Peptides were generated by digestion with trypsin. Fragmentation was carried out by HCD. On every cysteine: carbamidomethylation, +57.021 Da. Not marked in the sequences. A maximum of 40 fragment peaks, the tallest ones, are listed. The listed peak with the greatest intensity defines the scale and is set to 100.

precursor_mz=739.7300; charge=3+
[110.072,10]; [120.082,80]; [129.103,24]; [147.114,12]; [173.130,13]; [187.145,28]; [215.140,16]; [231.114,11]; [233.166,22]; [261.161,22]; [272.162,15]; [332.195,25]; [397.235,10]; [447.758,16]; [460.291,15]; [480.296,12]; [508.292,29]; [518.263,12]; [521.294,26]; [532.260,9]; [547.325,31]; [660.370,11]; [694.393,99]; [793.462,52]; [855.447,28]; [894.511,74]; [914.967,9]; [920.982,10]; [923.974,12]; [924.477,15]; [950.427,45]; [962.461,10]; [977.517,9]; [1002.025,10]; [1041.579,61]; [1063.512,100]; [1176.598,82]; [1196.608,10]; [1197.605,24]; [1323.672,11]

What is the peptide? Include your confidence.
  TLGVHPDDDLLFTVFSKGQK 99%

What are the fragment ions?
1063.512 b10, 694.393 y6, 1176.598 b11, 120.082 F immonium, 894.511 y8, 1041.579 y9, 793.462 y7, 950.427 b9, 547.325 y5, 508.292 b5, 187.145 a2, 855.447 y15++, 521.294 y9++, 332.195 y3, 129.103 y1-H2O, 261.161 int LF, 233.166 int LF-CO, 215.140 b2, 447.758 y8++, 272.162 b3, 924.477 y16++ M+1, 460.291 y4, 923.974 y16++, 147.114 y1, 480.296 a5, 1323.672 b12, 1002.025 y18++, 397.235 y7++, 110.072 H immonium, 532.260 b10++, 914.967 y16-H2O++

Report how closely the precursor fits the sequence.
Using the theoretical m/z of 739.7232, one obtains an error of +9.2 ppm.

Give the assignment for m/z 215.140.
The ion at m/z 215.140 is b2, corresponding to the first 2 residues (TL), charge 1+.